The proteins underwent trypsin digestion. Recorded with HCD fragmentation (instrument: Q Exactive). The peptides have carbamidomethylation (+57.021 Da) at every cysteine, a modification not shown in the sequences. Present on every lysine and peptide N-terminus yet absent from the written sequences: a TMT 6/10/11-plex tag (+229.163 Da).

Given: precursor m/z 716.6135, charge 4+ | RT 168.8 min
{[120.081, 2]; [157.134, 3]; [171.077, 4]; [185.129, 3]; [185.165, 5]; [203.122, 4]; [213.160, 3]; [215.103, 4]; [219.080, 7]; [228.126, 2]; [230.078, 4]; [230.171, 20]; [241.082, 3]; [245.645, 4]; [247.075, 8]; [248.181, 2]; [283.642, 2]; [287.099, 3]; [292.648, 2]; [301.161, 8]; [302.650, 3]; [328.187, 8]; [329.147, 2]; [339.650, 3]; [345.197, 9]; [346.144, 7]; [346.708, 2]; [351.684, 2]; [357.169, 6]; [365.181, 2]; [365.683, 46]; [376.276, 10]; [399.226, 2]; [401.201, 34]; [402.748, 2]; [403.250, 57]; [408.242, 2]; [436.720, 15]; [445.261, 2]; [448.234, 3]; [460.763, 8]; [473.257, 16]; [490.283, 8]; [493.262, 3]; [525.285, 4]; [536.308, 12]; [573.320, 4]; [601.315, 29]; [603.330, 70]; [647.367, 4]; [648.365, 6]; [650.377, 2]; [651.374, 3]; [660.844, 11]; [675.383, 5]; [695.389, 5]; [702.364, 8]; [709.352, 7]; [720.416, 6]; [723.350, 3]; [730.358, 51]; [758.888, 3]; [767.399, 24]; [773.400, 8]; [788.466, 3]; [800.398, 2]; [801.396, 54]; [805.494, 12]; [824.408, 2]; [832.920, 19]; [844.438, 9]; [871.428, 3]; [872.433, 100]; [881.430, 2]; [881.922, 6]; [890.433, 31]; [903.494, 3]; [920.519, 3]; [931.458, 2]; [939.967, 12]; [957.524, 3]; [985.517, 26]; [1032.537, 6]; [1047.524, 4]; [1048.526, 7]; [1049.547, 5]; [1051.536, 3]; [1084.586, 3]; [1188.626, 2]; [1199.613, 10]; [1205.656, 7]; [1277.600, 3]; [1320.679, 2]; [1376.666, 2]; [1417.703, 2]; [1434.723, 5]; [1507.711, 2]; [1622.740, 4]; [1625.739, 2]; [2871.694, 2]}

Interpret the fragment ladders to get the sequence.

A precursor at m/z 716.6135 with charge 4+ means a neutral mass of 2862.425 Da.

Reading from the C-terminal end, the y series starts at water plus a proton (19.018):
y1 376.276: +357.258 = K(+229.16)
y2 536.308: +160.032 = C(+57.02)
y4 805.494: +269.186 = possibly L/I + R (order not shown)
y5 920.519: +115.025 = D
y? 1205.656: +285.137 = possibly E + R, or V + W (order not shown)
y? 1320.679: +115.023 = D
y? 1434.723: +114.044 = N
Last y -> MH+ (whole peptide): 1428.71 = an open gap

b series, read from the N-terminus, starting from a proton (1.007):
b1 345.197: +344.190 = D with the terminal +229.16
b2 473.257: +128.060 = Q
b3 601.315: +128.058 = Q
b4 730.358: +129.043 = E
b5 801.396: +71.038 = A
b6 872.433: +71.037 = A
b7 985.517: +113.084 = L/I
b8 1084.586: +99.069 = V
b9 1199.613: +115.027 = D

The complement of y 1434.723 lies 230.10 from b 1199.613: possibly E + T, or M + V (order not shown)

What the steps support is DQQEAALVD<gap 230.10>ND<gap 285.137>D<gap 269.186>CK; they leave the rest open. L stands for leucine or isoleucine, which have the same mass.

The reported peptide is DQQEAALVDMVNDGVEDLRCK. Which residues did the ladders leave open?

The gap of 230.10 is MV, calculated 230.109.
The gap of 285.137 is GVE, calculated 285.132.
The gap of 269.186 is LR, calculated 269.185.
Calculated mass 2862.426 Da; observed 2862.425 Da.

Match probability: 99%
Fragment annotation: 376.28 -> y1 | 536.31 -> y2 | 346.71 -> y3^2+ | 805.49 -> y4 | 403.25 -> y4^2+ | 920.52 -> y5 | 460.76 -> y5^2+ | 525.29 -> y6^2+ | 1205.66 -> y8 | 603.33 -> y8^2+ | 1320.68 -> y9 | 660.84 -> y9^2+ | 1434.72 -> y10 | 767.40 -> y11^2+ | 832.92 -> y12^2+ | 890.43 -> y13^2+ | 939.97 -> y14^2+ | 345.20 -> b1 | 473.26 -> b2 | 601.32 -> b3 | 730.36 -> b4 | 801.40 -> b5 | 872.43 -> b6 | 985.52 -> b7 | 1084.59 -> b8 | 1199.61 -> b9 | 675.38 -> y3-NH3 | 788.47 -> y4-NH3 | 903.49 -> y5-NH3 | 1032.54 -> y6-NH3 | 1188.63 -> y8-NH3 | 1417.70 -> y10-NH3 | 709.35 -> y10-NH3^2+ | 758.89 -> y11-NH3^2+ | 824.41 -> y12-NH3^2+ | 881.43 -> y13-H2O^2+ | 881.92 -> y13-NH3^2+ | 931.46 -> y14-NH3^2+ | 445.26 -> a2 | 573.32 -> a3 | 702.36 -> a4 | 773.40 -> a5 | 844.44 -> a6 | 957.52 -> a7 | 157.13 -> AL-CO internal | 185.13 -> AL internal | 185.17 -> LV-CO internal | 213.16 -> LV internal | 215.10 -> VD internal | 219.08 -> DM-CO internal | 230.08 -> ND internal | 247.08 -> DM internal | 287.10 -> NDG internal | 328.19 -> LVD internal | 329.15 -> QEA internal | 346.14 -> VDM internal | 399.23 -> ALVD internal | 230.17 -> whole tag